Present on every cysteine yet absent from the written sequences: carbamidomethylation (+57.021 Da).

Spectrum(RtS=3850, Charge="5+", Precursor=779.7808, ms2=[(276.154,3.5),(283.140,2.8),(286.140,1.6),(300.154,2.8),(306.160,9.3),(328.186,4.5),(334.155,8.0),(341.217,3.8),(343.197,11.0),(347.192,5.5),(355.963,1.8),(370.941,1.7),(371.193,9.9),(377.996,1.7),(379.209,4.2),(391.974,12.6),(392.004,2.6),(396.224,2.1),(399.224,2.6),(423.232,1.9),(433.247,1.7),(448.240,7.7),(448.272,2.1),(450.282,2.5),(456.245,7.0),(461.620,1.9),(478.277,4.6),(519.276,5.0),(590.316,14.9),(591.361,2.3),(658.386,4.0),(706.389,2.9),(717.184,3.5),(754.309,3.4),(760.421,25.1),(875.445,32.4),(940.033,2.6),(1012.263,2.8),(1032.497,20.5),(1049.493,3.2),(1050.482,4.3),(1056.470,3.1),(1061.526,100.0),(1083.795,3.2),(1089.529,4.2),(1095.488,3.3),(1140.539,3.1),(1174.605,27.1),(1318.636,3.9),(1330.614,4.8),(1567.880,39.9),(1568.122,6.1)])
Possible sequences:
#1 AADLVQIHPQDAEAICTHQEEINHLWDGLAATAEK (90%)
Chemical formula: C168H260N48O57S | Monoisotopic mass: 3893.8643 Da | Precursor error: +0.9 ppm | Share of listed intensity explained: 61% | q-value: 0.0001 | Measured neutral mass: 3893.868 Da
Fragment assignments: 276.15 (y2) | 286.14 (int DGL) | 300.15 (int ADL) | 328.19 (int DLV) | 341.22 (int LVQ) | 343.20 (y7-H2O++) | 347.19 (y3) | 371.19 (b4) | 379.21 (int QIH) | 399.22 (int ADLV) | 448.24 (y4) | 456.25 (int DLVQ) | 478.28 (int VQIH) | 519.28 (y5) | 590.32 (y6) | 760.42 (y8) | 875.45 (y9) | 1061.53 (y10) | 1174.61 (y11)

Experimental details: The sample derives from Schistosoma mansoni. Recorded for this sample: material: esophageal fragment; time: adult, 45 days after mouse infection. The peptides result from digestion with trypsin.